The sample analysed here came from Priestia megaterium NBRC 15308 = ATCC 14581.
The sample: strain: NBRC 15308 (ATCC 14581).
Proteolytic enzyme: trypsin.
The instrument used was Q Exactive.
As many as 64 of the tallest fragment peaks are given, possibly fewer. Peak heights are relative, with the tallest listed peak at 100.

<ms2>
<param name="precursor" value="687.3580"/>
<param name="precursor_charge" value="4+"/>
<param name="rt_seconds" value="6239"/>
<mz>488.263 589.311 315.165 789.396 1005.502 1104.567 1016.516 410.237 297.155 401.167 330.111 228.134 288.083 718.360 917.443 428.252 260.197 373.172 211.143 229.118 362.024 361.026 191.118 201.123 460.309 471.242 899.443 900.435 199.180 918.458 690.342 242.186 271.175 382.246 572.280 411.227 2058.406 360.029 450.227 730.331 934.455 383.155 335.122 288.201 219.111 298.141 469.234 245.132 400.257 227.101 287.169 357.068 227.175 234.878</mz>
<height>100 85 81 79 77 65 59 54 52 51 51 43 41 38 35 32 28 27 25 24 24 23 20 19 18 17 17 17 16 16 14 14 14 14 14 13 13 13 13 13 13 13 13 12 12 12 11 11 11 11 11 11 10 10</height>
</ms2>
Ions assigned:
- 288.20: y2+ +LR
- 488.26: y4+ +PC
- 589.31: y5+ +T
- 718.36: y6+ +E
- 789.40: y7+ +A
- 917.44: y8+ +Q
- 1016.52: y9+ +V
- 690.34: b6+
- 934.46: b8+ +PF
- 1005.50: b9+ +A
- 1104.57: b10+ +V
- 271.18: y2-NH3+
- 471.24: y4-NH3+
- 572.28: y5-NH3+
- 899.44: y8-H2O+
- 900.44: y8-NH3+
- 450.23: y8-H2O++
- 191.12: internal FA-CO
- 199.18: internal LL-CO
- 201.12: internal DI-CO
- 219.11: internal FA
- 227.10: internal EP
- 227.18: internal LL
- 228.13: internal VQ
- 229.12: internal DI
- 288.08: internal GDD
- 401.17: internal LGDD
What it could be: {"KFIGDEPFAVLLGDDIVQAETPCLR": "90%"}
Molecular formula: C124H196N30O38S | Mass error: -0.7 ppm | Bond coverage: 11 of 24 | Precursor neutral mass: 2745.403 Da | Order not shown by the fragments: K1-E6, P7-F8, L11-I16, P22-C23, L24-R25